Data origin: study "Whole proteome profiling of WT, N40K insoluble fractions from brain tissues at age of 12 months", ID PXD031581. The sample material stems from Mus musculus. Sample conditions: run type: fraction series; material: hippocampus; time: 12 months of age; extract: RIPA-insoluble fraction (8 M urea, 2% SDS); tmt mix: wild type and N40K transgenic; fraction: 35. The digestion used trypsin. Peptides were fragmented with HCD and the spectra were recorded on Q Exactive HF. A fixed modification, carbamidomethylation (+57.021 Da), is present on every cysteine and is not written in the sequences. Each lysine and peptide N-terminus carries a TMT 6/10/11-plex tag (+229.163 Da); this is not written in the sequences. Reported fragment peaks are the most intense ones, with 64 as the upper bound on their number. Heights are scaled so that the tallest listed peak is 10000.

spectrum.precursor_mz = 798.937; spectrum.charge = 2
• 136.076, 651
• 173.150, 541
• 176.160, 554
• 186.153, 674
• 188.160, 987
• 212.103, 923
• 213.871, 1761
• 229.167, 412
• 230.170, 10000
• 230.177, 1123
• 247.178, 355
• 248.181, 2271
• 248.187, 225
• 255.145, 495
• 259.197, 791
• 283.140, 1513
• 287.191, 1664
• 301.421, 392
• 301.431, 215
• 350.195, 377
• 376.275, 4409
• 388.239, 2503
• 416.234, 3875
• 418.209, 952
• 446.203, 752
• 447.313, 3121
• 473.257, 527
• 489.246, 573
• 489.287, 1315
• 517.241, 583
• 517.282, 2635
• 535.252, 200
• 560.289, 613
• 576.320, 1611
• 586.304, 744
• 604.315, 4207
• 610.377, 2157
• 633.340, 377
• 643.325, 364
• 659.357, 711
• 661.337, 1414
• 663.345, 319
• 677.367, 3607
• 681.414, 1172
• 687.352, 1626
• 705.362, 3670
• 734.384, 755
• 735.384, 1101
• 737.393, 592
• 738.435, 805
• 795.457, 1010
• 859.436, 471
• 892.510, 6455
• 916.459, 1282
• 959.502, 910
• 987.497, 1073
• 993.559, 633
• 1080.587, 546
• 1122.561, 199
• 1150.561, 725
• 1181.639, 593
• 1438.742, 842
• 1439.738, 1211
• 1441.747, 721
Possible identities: {"GETSTPGGAYAK": "99%"}
Bond coverage: 11 of 11; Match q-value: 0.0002; Protein match: G-protein coupled receptor-associated sorting protein 1 (Gprasp1, Q5U4C1); Taxon: Mus musculus; Neutral mass: 1595.859 Da; Residues whose order the peaks leave open: none
Fragment ions:
* 376.275 = y1
* 447.313 = y2
* 610.377 = y3
* 681.414 = y4
* 738.435 = y5
* 795.457 = y6
* 892.510 = y7
* 993.559 = y8
* 1080.587 = y9
* 1181.639 = y10
* 287.191 = b1
* 416.234 = b2
* 517.282 = b3
* 604.315 = b4
* 705.362 = b5
* 859.436 = b7
* 916.459 = b8
* 987.497 = b9
* 1150.561 = b10
* 586.304 = b4-H2O
* 687.352 = b5-H2O
* 259.197 = a1
* 388.239 = a2
* 489.287 = a3
* 576.320 = a4
* 677.367 = a5
* 959.502 = a9
* 1122.561 = a10
* 212.103 = PGG internal
* 283.140 = PGGA internal
* 446.203 = PGGAY internal
* 517.241 = PGGAYA internal
* 136.076 = immonium Y
* 230.170 = whole tag